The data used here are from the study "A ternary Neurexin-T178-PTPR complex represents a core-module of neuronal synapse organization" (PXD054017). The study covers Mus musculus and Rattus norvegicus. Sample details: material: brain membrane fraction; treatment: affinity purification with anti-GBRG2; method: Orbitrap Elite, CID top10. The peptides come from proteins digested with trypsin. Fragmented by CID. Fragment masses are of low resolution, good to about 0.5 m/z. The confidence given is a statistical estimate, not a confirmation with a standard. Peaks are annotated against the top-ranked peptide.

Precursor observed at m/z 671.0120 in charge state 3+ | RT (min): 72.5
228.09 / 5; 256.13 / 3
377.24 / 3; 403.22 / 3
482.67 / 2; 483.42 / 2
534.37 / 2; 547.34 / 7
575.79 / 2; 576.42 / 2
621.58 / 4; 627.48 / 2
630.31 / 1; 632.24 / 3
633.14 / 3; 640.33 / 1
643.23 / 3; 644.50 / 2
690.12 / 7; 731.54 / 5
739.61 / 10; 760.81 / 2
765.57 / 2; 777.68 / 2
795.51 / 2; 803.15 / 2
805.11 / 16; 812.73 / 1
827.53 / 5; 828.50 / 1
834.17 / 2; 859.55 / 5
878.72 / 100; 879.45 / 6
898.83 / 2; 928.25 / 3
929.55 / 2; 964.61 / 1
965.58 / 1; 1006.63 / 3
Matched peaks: a2 (228.09); b2 (256.13); b3 (403.22); y9 2+ (482.67); y13 2+ (739.61); y14 2+ (805.11); y8 (827.53); y8 M+1 (828.50); y15 2+ (878.72); y16 2+ (928.25)
Top candidate: (cam)-VVFMVDLWHPNVAAAER
Conf.: more likely than not, 80%
Other contenders: something unlisted, less likely, 20%